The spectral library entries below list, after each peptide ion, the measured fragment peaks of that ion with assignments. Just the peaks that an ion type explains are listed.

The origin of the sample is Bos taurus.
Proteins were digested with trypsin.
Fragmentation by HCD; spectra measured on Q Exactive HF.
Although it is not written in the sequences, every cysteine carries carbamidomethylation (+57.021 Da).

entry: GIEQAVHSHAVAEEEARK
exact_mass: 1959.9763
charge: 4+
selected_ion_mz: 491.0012
mz_values: [1002.5072,931.4725,832.4157,767.3843,761.3771,682.3343,632.3352,614.3090,613.8049,503.2895,480.2404,471.2338,466.2398,457.2342,416.7062,374.2538,372.1809,329.1440,311.1347,308.1676,258.1074,240.0974,225.0973,201.0860,200.1026,183.0760,171.1127,147.1126,143.1179]
intensity_values: [4,6,29,7,13,6,13,4,3,6,3,6,3,3,4,8,4,3,9,3,5,12,5,3,9,6,18,7,100]
label: ["y9","y8","y7","y14++","y6","y12++","y5","y5-H2O","y11++","y4","b9++","b9-H2O++","y8++","y8-H2O++","y7++","y3","y6-H2O++","int EQA","int EQA-H2O","int AVH","int EQ","int EQ-H2O","int HS","int AE","int QA","int AE-H2O","b2","y1","a2"]
P(correct): 0.99

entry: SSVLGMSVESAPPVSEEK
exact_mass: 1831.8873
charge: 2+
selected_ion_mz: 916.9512
mz_values: [1258.6232,1171.5707,1072.5122,943.4715,873.4214,856.4367,785.4029,767.3818,639.2950,492.2285,426.2345,389.1860,276.1013,274.1398,256.1291,229.1196,147.1125]
intensity_values: [18,14,24,23,21,17,100,11,19,12,8,8,13,24,28,7,11]
label: ["y12","y11","y10","y9","y17++","y8","y7","y7-H2O","int PPVSEE","y4","b5-H2O","int LGMS","int GMS","b3","b3-H2O","int VE","y1"]
P(correct): 0.99